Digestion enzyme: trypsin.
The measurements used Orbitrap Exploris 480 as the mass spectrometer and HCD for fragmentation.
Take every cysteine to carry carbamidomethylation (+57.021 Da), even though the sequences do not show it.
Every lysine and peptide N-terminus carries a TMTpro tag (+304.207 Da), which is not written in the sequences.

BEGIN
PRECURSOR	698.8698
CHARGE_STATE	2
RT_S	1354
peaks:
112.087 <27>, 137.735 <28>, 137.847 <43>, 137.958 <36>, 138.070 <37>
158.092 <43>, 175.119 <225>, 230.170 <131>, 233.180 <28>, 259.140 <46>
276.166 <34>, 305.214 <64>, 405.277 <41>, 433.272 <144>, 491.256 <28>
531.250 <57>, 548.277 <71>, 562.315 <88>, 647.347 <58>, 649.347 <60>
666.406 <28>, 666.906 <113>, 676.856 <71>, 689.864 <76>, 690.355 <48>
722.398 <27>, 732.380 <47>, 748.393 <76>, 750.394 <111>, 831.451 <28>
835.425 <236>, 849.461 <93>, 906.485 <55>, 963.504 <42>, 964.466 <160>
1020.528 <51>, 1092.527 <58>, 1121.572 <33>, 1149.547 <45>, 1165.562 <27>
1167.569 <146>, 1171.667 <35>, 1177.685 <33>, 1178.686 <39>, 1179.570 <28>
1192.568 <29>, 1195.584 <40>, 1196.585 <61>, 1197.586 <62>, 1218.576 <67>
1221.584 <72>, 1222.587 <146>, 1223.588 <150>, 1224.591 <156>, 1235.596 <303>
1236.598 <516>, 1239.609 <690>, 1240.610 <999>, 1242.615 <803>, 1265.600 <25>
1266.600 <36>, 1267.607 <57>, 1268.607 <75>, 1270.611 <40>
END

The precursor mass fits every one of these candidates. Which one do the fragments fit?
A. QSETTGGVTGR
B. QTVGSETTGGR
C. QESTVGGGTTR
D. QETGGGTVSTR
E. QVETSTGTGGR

Option C. For the b and y ions, the match counts are 7 for A, 5 for B, 17 for C, 7 for D and 5 for E.

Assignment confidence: firm
Peak labels: imm(R-17) = 112.087, y(1)-17 = 158.092, y(1) = 175.119, y(2)-17 = 259.140, y(2) = 276.166, tag ion = 305.214, a(1) = 405.277, b(1) = 433.272, y(5) = 491.256, y(6)-17 = 531.250, y(6) = 548.277, b(2) = 562.315, y(7) = 647.347, b(3) = 649.347, p-18^2+ = 689.864, p-17^2+ = 690.355, a(4) = 722.398, b(4)-18 = 732.380, y(8) = 748.393, b(4) = 750.394, b(5)-18 = 831.451, y(9) = 835.425, b(5) = 849.461, b(6) = 906.485, b(7) = 963.504, y(10) = 964.466, b(8) = 1020.528, b(9) = 1121.572